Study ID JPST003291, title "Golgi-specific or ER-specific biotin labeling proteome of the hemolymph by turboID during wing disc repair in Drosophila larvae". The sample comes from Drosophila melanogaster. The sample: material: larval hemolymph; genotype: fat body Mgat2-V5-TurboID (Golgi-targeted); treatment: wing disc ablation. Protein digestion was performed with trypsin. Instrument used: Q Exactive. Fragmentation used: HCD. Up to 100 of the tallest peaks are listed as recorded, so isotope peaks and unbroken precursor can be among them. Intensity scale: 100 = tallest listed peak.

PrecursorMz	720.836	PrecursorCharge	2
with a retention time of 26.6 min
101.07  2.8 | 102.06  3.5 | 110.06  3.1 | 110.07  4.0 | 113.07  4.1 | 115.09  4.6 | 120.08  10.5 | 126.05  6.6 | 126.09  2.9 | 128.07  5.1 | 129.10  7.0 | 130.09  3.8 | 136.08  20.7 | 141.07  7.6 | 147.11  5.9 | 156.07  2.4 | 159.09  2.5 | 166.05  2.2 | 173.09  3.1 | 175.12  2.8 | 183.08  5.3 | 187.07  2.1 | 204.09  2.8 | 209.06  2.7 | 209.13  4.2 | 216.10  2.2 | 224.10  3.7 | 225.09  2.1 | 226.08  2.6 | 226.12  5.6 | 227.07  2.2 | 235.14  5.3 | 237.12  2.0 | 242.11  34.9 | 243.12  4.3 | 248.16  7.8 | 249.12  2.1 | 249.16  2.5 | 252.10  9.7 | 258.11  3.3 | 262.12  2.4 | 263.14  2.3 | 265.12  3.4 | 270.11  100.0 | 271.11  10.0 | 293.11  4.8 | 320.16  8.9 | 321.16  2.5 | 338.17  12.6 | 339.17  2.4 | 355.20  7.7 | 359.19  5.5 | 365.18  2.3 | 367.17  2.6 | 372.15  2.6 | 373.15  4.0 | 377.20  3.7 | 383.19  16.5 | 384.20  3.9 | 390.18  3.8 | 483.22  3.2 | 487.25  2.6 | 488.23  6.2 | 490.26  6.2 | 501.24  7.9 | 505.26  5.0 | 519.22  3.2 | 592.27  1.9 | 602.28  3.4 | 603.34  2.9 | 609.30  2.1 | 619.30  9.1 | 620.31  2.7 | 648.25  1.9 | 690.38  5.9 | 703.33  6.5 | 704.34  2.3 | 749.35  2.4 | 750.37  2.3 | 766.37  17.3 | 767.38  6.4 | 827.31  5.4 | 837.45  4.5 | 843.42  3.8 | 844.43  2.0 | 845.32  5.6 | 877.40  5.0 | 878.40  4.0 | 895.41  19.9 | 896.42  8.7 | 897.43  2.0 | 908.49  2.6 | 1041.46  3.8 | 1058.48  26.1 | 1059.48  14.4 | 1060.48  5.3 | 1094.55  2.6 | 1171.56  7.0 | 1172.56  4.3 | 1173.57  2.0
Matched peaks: 147.11 (y1 +K), 248.16 (y2 +T), 377.20 (y3 +E), 505.26 (y4 +Q), 619.30 (y5 +N), 766.37 (y6 +F), 895.41 (y7 +E), 1058.48 (y8 +Y), 1171.56 (y9 +I), 156.07 (b1 +(+26)-E), 270.11 (b2 +N), 383.19 (b3 +I), 129.10 (y1-H2O), 130.09 (y1-NH3), 359.19 (y3-H2O), 487.25 (y4-H2O), 488.23 (y4-NH3), 602.28 (y5-NH3), 749.35 (y6-NH3), 877.40 (y7-H2O), 1041.46 (y8-NH3), 252.10 (b2-H2O), 365.18 (b3-H2O), 128.07 (a1), 242.11 (a2), 355.20 (a3), 258.11 (int QE), 262.12 (int FN), 265.12 (int YE-CO), 293.11 (int YE), 372.15 (int NQE), 390.18 (int FNQ), 519.22 (int EFNQ), 101.07 (immonium Q), 102.06 (immonium E), 120.08 (immonium F), 136.08 (immonium Y), 243.12 (a2 isotope), 271.11 (b2 isotope), 384.20 (b3 isotope), 767.38 (y6 isotope), 878.40 (y7-H2O isotope), 896.42 (y7 isotope), 897.43 (y7 2nd isotope), 1059.48 (y8 isotope), 1060.48 (y8 2nd isotope), 1172.56 (y9 isotope), 1173.57 (y9 2nd isotope)
Candidate sequences:
1) (+26)-ENIYEFNQETK - 90%
Calculated mass: 1439.6569 Da; Share of listed intensity explained: 69%; Taxon: Drosophila melanogaster; Neutral mass: 1439.657 Da; Order taken from the database: none